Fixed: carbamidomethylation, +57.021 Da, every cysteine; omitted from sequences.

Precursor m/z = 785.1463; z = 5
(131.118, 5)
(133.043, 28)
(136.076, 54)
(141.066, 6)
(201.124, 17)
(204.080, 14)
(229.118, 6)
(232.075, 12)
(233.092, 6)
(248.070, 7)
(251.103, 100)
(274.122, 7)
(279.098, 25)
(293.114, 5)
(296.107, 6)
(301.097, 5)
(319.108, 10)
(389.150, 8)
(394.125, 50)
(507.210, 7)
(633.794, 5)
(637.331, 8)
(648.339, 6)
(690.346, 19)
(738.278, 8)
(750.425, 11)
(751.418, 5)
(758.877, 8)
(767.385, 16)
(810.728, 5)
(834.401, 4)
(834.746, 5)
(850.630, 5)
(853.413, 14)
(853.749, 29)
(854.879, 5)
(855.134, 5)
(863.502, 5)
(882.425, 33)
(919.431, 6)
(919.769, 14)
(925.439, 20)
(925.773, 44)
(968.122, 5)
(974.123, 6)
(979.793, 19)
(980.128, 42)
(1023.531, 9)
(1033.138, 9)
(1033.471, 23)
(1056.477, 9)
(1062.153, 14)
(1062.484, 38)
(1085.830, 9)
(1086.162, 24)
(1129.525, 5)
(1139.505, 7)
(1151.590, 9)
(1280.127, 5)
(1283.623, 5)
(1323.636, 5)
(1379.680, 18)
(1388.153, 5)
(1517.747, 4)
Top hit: DYDLCASCYESGATTTRHTTDHPMQCILTRVDF
Probability correct: 99%
Modifications: only the fixed ones; Theoretical neutral mass: 3920.6862 Da; Share of listed intensity explained: 83%; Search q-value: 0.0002; Precursor neutral mass: 3920.695 Da; Residues the ladder does not order: D1-Y2, T14-D21, P23-M24, T29-F33
Fragment annotation:
(131.118, 5) = ?
(133.043, 28) = immonium C(cam)
(136.076, 54) = immonium Y
(141.066, 6) = ?
(201.124, 17) = int(DL-CO)
(204.080, 14) = int(CA-CO)
(229.118, 6) = int(DL)
(232.075, 12) = int(CA)
(233.092, 6) = ?
(248.070, 7) = int(SC)
(251.103, 100) = a(2)+
(274.122, 7) = int(LC)
(279.098, 25) = b(2)+
(293.114, 5) = int(YE)
(296.107, 6) = ?
(301.097, 5) = int(CAS-H2O)
(319.108, 10) = int(CAS)
(389.150, 8) = int(DLC)
(394.125, 50) = b(3)+
(507.210, 7) = b(4)+
(633.794, 5) = ?
(637.331, 8) = y(5)+
(648.339, 6) = ?
(690.346, 19) = y(11)++
(738.278, 8) = b(6)+
(750.425, 11) = ?
(751.418, 5) = ?
(758.877, 8) = y(12)++
(767.385, 16) = ?
(810.728, 5) = y(20)+++
(834.401, 4) = y(21)+++
(834.746, 5) = ?
(850.630, 5) = ?
(853.413, 14) = y(22)+++
(853.749, 29) = y(22)+++ M+1
(854.879, 5) = ?
(855.134, 5) = ?
(863.502, 5) = y(7)+
(882.425, 33) = y(23)+++
(919.431, 6) = ?
(919.769, 14) = ?
(925.439, 20) = y(24)+++
(925.773, 44) = y(24)+++ M+1
(968.122, 5) = ?
(974.123, 6) = ?
(979.793, 19) = y(25)+++
(980.128, 42) = y(25)+++ M+1
(1023.531, 9) = y(8)+
(1033.138, 9) = y(26)+++
(1033.471, 23) = y(26)+++ M+1
(1056.477, 9) = ?
(1062.153, 14) = y(27)+++
(1062.484, 38) = y(27)+++ M+1
(1085.830, 9) = y(28)+++
(1086.162, 24) = y(28)+++ M+1
(1129.525, 5) = ?
(1139.505, 7) = ?
(1151.590, 9) = y(9)+
(1280.127, 5) = ?
(1283.623, 5) = ?
(1323.636, 5) = ?
(1379.680, 18) = y(11)+
(1388.153, 5) = ?
(1517.747, 4) = ?

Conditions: Digestion enzyme: Asp-N. Fragmentation by HCD; spectra measured on Orbitrap Exploris 480.